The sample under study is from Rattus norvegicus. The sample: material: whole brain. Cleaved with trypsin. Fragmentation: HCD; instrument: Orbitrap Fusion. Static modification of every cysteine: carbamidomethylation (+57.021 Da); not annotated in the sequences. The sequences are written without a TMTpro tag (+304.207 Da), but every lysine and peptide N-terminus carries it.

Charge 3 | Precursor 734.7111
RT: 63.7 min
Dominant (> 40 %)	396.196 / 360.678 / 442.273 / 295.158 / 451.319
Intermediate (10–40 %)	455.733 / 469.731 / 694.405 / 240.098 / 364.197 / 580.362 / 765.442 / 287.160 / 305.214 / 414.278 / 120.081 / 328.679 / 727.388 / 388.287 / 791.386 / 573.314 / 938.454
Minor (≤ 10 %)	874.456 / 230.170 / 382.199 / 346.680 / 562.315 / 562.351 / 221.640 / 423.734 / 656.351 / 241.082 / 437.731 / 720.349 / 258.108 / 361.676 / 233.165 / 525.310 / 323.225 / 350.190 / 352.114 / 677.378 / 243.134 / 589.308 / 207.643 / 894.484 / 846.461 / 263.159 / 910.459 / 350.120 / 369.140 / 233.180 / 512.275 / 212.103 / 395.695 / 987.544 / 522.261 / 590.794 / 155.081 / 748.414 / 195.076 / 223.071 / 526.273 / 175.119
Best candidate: HMM(ox)AFIEQEANEK
Probability correct: 50%
Runners-up: HM(ox)MAFIEQEANEK (confidence 50%)
Peak labels (best match): 120.081 imm. F, 221.640 b1++, 240.098 internal EQ-H2O, 243.134 internal IE, 258.108 internal EQ, 287.160 b2++, 305.214 whole tag, 350.120 internal MM(ox)A, 360.678 b3++, 396.196 b4++, 414.278 a1+, 442.273 b1+, 451.319 y1+, 469.731 b5++, 526.273 b6++, 562.351 y2-H2O+, 573.314 b2+, 580.362 y2+, 590.794 b7++, 656.351 b3-CH4SO+, 677.378 y3-NH3+, 694.405 y3+, 720.349 b3+, 727.388 b4-CH4SO+, 748.414 y4-NH3+, 765.442 y4+, 791.386 b4+, 874.456 b5-CH4SO+, 894.484 y5+, 910.459 a5+, 938.454 b5+, 987.544 b6-CH4SO+